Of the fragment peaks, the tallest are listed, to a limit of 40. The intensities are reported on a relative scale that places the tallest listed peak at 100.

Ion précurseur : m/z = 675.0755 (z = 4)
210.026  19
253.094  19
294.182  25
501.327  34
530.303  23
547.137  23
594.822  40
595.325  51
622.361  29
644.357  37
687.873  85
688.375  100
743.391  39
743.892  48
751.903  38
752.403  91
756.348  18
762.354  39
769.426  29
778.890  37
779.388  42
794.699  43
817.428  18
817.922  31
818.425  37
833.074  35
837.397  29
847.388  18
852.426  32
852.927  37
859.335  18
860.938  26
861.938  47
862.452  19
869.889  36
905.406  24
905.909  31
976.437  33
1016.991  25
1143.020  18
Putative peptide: EALVDHAEEFSGRGEQ(deam)ATFNTLFK
ID confidence: 80%
Other candidates: none found
Neutral mass: 2696.273 Da
Peak assignments:
210.026  19 (unassigned)
253.094  19 (unassigned)
294.182  25 (y2+)
501.327  34 (unassigned)
530.303  23 (unassigned)
547.137  23 (unassigned)
594.822  40 (unassigned)
595.325  51 (unassigned)
622.361  29 (y5+)
644.357  37 (unassigned)
687.873  85 (unassigned)
688.375  100 (unassigned)
743.391  39 (unassigned)
743.892  48 (unassigned)
751.903  38 (unassigned)
752.403  91 (y6-NH3+)
756.348  18 (unassigned)
762.354  39 (y20+++)
769.426  29 (y6+)
778.890  37 (y14++)
779.388  42 (y14++ M+1)
794.699  43 (unassigned)
817.428  18 (unassigned)
817.922  31 (unassigned)
818.425  37 (unassigned)
833.074  35 (y22+++)
837.397  29 (unassigned)
847.388  18 (unassigned)
852.426  32 (y15++)
852.927  37 (y15++ M+1)
859.335  18 (unassigned)
860.938  26 (unassigned)
861.938  47 (unassigned)
862.452  19 (unassigned)
869.889  36 (b16-H2O++)
905.406  24 (b17-H2O++)
905.909  31 (b17-NH3++)
976.437  33 (b9-H2O+)
1016.991  25 (y18++)
1143.020  18 (unassigned)

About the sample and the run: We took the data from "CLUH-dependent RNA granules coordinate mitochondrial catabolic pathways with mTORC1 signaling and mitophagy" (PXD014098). Material from Mus musculus was analysed. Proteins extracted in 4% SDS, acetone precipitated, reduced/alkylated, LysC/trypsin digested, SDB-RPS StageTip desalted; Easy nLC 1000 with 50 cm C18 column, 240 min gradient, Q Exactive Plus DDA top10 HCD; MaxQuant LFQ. The sample: material: primary hepatocytes; genotype: liver-specific Cluh knockout. Digestion enzyme: trypsin. Spectra were acquired by HCD fragmentation.